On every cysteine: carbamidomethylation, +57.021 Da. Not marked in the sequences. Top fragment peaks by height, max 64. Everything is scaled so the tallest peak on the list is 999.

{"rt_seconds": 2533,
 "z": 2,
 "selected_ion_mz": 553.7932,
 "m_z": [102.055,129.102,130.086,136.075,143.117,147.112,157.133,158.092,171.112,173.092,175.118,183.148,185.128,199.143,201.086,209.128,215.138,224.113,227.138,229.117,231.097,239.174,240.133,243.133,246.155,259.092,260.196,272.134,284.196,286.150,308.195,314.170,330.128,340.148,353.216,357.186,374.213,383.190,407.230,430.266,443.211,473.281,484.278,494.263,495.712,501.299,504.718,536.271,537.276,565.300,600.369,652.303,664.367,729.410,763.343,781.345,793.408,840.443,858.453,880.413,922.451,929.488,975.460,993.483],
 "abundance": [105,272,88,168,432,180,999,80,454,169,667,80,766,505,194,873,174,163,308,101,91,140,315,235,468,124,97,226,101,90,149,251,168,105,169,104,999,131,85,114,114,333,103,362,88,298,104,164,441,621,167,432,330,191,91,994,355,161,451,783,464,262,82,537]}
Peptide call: IAEEVASM(+15.99)LK
Probability: 99%
Formula: C47H83N11O17S
Calculated mass: 1105.5689 Da
Intensity explained: 39%
Cleavages seen: 9 of 9
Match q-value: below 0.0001
Stretches of unproven order: none
Annotation: a2 at 157.133, b2 at 185.128, y5 at 565.300, y9 at 993.483, y8 at 922.451, y8-64 at 858.453, y4 at 494.263, y7 at 793.408, y6 at 664.367, y5-64 at 501.299, y1-18 at 129.102, y9-64 at 929.488, b3 at 314.170, y7-64 at 729.410, y1 at 147.112, internal-AEE at 330.128, y6-64 at 600.369, b4 at 443.211, y4-64 at 430.266, imm(E) at 102.055, y2 at 260.196, y1-17 at 130.086, y3 at 407.230

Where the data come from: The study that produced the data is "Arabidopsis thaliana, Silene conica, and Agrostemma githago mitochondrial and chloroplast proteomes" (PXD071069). Conditions of this sample: organism: Arabidopsis thaliana; strain: Col-0; material: purified chloroplasts from rosette leaves; time: about 9 weeks after sowing; medium: potting mix, short day (10 h light); extract: PreOmics iST lysis, S-trap tryptic digest. Proteins were digested with trypsin. Peptides were fragmented with HCD and the spectra were recorded on Q Exactive HF.